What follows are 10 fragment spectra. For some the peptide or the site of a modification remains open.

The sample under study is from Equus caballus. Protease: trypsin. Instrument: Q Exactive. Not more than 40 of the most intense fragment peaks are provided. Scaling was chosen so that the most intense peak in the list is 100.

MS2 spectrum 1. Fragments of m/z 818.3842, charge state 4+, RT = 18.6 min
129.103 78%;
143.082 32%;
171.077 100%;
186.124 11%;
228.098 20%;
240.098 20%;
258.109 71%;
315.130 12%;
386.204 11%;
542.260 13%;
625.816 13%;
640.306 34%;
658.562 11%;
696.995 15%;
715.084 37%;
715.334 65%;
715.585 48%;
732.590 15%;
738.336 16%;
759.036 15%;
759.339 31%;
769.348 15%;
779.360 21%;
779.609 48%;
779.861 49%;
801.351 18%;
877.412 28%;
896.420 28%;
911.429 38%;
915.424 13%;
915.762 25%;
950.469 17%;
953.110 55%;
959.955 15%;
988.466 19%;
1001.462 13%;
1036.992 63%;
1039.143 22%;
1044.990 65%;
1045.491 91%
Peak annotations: y22^2 iso1 (1045.491); a2 (129.103); int(P(+15.99)GS) (258.109); y22^2 (1044.990); y31^3 (953.110); y34^4 iso2 (779.861); y34^4 iso1 (779.609); y19^2 (911.429); y20^3 (640.306); y29^3 (896.420); y28^3 (877.412); y30^3 iso1 (915.762); y34^4 (779.360); int(P(+15.99)GG) (228.098); int(P(+15.99)GS-H2O) (240.098); y21^2 (988.466); y10 (950.469); b9 (738.336); y22^3 (696.995); y20^2 (959.955); y30^3 (915.424); int(PGSDGK) (542.260); y13^2 (625.816); int(QGE) (315.130)
Rank 1: GVP(+15.99)GSP(+15.99)GGPGSDGKP(+15.99)GPP(+15.99)GSQGESGRP(+15.99)GPP(+15.99)GPSGPR
Assignment confidence: 25%
Other contenders: none

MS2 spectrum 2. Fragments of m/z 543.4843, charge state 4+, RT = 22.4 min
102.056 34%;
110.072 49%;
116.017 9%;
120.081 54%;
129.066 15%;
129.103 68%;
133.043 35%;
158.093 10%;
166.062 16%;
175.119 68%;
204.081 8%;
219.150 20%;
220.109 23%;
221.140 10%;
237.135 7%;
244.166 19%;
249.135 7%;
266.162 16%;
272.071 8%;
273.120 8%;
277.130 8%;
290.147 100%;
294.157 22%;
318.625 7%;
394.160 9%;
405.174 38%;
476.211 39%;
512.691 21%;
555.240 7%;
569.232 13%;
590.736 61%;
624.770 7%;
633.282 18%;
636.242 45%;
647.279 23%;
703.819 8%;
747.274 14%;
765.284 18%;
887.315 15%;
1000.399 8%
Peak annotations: y2 (290.147); y1 (175.119); a1 (129.103); b9^2 (590.736); immonium H (110.072); y5 (636.242); y4 (476.211); y3 (405.174); immonium C(cam) (133.043); immonium E (102.056); b10^2 (647.279); b2 (294.157); y6 (765.284); a2 (266.162); y6-H2O (747.274); y1-NH3 (158.093); b9^3 (394.160); b11^2 (703.819); y2-NH3 (273.120); y5^2 (318.625)
Rank 1: (+57.02)-VHKEC(+57.02)C(+57.02)HGDLLEC(+57.02)ADDR
Assignment confidence: 50%
Other contenders: VH(+57.02)KEC(+57.02)C(+57.02)HGDLLEC(+57.02)ADDR (prob. 10%); VHKEC(+57.02)C(+57.02)H(+57.02)GDLLEC(+57.02)ADDR (prob. 5%)

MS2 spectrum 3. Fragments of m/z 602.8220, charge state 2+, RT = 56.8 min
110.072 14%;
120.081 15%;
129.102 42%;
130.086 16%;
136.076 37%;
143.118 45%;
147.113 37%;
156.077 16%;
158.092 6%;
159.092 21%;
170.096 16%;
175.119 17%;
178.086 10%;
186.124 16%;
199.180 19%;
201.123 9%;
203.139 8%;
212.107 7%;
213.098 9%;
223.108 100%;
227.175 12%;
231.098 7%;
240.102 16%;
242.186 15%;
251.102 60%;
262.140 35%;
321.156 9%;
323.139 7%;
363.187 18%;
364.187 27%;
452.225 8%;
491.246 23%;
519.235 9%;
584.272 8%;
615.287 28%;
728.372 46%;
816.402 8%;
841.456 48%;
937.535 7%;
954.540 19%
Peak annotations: a2 (223.108); b2 (251.102); y6 (841.456); y5 (728.372); immonium Y (136.076); y4 (615.287); b3 (364.187); y7 (954.540); int(II-CO) (199.180); y1 (175.119); int(II) (227.175); y2-NH3 (321.156); y3 (452.225); y1-NH3 (158.092)
Rank 1: SYIILYNYR
Assignment confidence: 99%
Other contenders: none
Termini: one end was not made by the enzyme
Residues whose order the peaks leave open: S1-Y2, N7-Y8

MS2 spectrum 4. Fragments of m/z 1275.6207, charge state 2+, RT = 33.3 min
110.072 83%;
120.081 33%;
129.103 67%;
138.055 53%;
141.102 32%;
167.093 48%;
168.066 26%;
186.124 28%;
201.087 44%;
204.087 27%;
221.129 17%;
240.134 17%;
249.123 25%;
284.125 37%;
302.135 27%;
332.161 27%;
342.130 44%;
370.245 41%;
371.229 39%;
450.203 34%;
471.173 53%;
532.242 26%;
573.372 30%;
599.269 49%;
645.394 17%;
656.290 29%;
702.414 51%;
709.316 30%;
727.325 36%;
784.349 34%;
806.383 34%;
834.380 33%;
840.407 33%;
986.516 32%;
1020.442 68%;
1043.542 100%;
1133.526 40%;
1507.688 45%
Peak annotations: y8 (1043.542); immonium H (110.072); b9 (1020.442); y1-H2O (129.103); int(PEDE) (471.173); y5 (702.414); b13 (1507.688); b2 (201.087); int(PED) (342.130); y3-H2O (370.245); b10 (1133.526); y3-NH3 (371.229); b3-H2O (284.125); a7 (806.383); int(PEDEK(+57.02)Q) (784.349); immonium F (120.081); b7 (834.380); y4 (573.372); int(PEDEK(+57.02)) (656.290); b3 (302.135); b5-H2O (532.242); int(TF) (249.123); int(TF-CO) (221.129)
Rank 1: AETFTFHADIC(+57.02)TLPEDEK(+57.02)QIK
Assignment confidence: 35%
Other contenders: none

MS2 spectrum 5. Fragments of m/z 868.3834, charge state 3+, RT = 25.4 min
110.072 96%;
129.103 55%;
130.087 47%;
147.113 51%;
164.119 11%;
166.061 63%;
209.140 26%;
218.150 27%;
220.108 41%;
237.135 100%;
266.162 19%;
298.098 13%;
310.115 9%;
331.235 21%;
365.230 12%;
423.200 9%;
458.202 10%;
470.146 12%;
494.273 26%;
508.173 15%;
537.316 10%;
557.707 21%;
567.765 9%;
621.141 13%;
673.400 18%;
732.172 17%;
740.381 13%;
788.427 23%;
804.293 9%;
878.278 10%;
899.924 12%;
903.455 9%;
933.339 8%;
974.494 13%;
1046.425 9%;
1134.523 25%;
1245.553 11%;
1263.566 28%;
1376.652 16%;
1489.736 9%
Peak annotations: b2 (237.135); immonium H (110.072); y1-H2O (129.103); y1 (147.113); y1-NH3 (130.087); y11 (1263.566); y2 (218.150); b4 (494.273); a2 (209.140); y10 (1134.523); y7 (788.427); y3 (331.235); b9^2 (557.707); int(HK) (266.162); y6 (673.400); y12 (1376.652); y9 (974.494); int(C(+57.02)H) (298.098); y16^2 (899.924); b3 (365.230); int(C(+57.02)HGD) (470.146); y11-H2O (1245.553); int(ADDR) (458.202); y8 (903.455); int(HGD) (310.115); y10^2 (567.765); y13 (1489.736); y18-H2O^2 (1046.425); int(HGDL) (423.200)
Rank 1: VHKEC(+47.98)C(+57.02)HGDLLEC(+57.02)ADDRADLAK
Assignment confidence: 90%
Other contenders: none
Residues whose order the peaks leave open: V1-H2, C5-C6, H7-D9, R17-D19

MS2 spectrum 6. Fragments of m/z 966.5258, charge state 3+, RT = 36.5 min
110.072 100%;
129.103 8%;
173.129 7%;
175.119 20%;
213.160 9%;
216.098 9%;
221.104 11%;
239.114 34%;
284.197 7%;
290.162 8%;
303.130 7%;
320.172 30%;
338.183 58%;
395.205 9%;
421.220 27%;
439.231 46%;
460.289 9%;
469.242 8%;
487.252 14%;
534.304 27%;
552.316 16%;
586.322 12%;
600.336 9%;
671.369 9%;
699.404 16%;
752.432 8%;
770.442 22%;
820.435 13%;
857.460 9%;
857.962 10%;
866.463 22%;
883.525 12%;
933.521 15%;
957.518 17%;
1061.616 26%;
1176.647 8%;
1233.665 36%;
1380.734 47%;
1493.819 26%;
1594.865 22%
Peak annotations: immonium H (110.072); b3 (338.183); b4 (439.231); b2 (239.114); b3-H2O (320.172); b4-H2O (421.220); b5-H2O (534.304); b5 (552.316); b2-H2O (221.104); y12^2 (671.369); int(IV) (213.160); int(TGG) (216.098); y1-H2O (129.103)
Rank 1: HTVTLKWAKPEYTGGFKITSYIVEK with an M+1 precursor
Assignment confidence: 60%
Other contenders: none

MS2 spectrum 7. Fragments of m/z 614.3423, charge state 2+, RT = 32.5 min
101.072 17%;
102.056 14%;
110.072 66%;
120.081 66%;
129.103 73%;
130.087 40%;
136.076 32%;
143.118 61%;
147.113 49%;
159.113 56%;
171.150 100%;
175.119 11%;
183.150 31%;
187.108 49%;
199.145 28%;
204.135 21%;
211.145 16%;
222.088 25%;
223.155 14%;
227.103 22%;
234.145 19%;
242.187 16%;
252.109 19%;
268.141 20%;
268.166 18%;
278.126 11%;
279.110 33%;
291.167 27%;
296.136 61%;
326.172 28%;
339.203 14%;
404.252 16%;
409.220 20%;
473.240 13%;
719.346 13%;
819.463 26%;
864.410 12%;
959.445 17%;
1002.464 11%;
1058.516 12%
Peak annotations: y1-H2O (129.103); immonium F (120.081); immonium H (110.072); b2 (296.136); y1 (147.113); y1-NH3 (130.087); int(PEV) (326.172); y7 (819.463); b3 (409.220); a2 (268.141); y2 (234.145); immonium E (102.056); int(PEVF) (473.240); b2-H2O (278.126)
Rank 1: TH(+57.02)IPEVFLSK
Assignment confidence: 35%
Other contenders: (+57.02)-THIPEVFLSK (prob. 5%)

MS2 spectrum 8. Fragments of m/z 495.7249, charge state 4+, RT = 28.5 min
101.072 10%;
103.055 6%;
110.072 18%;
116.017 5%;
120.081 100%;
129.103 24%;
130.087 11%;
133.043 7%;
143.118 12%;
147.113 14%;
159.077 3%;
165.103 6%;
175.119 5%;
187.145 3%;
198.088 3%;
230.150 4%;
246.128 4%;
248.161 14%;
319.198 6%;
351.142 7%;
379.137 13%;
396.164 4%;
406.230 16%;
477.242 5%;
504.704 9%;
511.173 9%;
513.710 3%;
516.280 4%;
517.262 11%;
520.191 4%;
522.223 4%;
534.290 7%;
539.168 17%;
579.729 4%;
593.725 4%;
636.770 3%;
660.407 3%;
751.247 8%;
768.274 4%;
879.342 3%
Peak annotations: none
Rank 1: none found

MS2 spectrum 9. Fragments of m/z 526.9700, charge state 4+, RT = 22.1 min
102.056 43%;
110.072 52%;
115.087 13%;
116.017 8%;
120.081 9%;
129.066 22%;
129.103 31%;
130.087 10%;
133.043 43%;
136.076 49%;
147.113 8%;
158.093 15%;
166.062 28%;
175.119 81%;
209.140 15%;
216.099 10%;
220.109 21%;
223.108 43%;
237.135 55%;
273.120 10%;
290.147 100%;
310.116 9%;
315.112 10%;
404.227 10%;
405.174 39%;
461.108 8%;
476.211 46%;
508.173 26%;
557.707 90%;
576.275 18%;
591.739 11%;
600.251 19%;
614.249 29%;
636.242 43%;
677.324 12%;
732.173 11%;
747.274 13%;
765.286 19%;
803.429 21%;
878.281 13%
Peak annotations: y2 (290.147); b9^2 (557.707); y1 (175.119); b2 (237.135); immonium H (110.072); y4 (476.211); y5 (636.242); immonium C(cam) (133.043); immonium E (102.056); y3 (405.174); b10^2 (614.249); y6 (765.286); a2 (209.140); y1-NH3 (158.093); y6-H2O (747.274); y2-NH3 (273.120); int(HGD) (310.116); int(C(+47.98)HGD) (461.108)
Rank 1: VHKEC(+57.02)C(+47.98)HGDLLEC(+57.02)ADDR
Assignment confidence: 80%
Other contenders: none

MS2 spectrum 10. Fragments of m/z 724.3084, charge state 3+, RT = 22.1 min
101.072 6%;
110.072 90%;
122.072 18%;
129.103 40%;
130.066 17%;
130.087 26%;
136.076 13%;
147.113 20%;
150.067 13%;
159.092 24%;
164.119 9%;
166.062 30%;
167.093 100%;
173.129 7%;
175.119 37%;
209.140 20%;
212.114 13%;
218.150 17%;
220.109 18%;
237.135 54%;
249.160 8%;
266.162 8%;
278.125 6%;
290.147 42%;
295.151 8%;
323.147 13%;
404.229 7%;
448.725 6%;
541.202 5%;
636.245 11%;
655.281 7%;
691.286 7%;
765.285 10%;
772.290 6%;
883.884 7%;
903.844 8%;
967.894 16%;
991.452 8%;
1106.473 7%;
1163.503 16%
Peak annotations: immonium H (110.072); b2 (237.135); y2 (290.147); y1 (175.119); a2 (209.140); y10 (1163.503); y15^2 (967.894); y5 (636.245); y6 (765.285); y14^2 (903.844); y8 (991.452); int(HK) (266.162); y16^3 (691.286); y9 (1106.473); b14^2 (883.884)
Rank 1: VHKEC(+57.02)C(+57.02)H(+57.02)GDLLEC(+57.02)ADDR
Assignment confidence: 55%
Other contenders: VHKE(+57.02)C(+57.02)C(+57.02)HGDLLEC(+57.02)ADDR (prob. 15%)